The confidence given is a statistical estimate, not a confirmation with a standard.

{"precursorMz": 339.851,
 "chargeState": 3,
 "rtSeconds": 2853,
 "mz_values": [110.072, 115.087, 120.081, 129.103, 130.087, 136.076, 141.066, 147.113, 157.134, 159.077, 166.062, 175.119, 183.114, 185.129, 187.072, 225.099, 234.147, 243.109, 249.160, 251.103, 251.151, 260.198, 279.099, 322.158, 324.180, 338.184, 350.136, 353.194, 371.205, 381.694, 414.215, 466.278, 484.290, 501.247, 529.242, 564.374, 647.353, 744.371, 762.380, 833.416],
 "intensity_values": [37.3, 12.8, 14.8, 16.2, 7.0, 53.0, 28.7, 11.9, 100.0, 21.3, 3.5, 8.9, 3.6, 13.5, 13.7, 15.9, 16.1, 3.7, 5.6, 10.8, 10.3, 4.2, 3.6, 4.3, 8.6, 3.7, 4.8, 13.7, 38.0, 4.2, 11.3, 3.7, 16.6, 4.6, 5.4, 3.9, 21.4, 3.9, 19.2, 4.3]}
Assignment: AIADYIHSK - very strong
Calculated mass: 1016.5291 Da
Intensity explained: 84%
Bond coverage: 7 of 8
Explained peaks: 110.072 immonium H, 129.103 y1-H2O, 130.087 y1-NH3, 136.076 immonium Y, 147.113 y1, 157.134 a2, 159.077 internal-AD-CO, 185.129 b2, 187.072 internal-AD, 225.099 internal-HS, 234.147 y2, 251.103 internal-DY-CO, 251.151 internal-IH, 279.099 internal-DY, 324.180 y5²⁺, 338.184 internal-IHS, 350.136 internal-ADY, 353.194 y3-H2O, 371.205 y3, 381.694 y6²⁺, 414.215 internal-YIH, 466.278 y4-H2O, 484.290 y4, 501.247 internal-YIHS, 529.242 internal-DYIH, 647.353 y5, 744.371 y6-H2O, 762.380 y6, 833.416 y7

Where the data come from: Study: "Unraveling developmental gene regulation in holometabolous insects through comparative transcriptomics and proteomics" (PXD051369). Taxon: Bombyx mori. The sample: material: whole animal; time: pupa, day 3 post-pupation; stage: pupa. Cleavage enzyme: trypsin. Instrument: Orbitrap Exploris 480; fragmentation: HCD.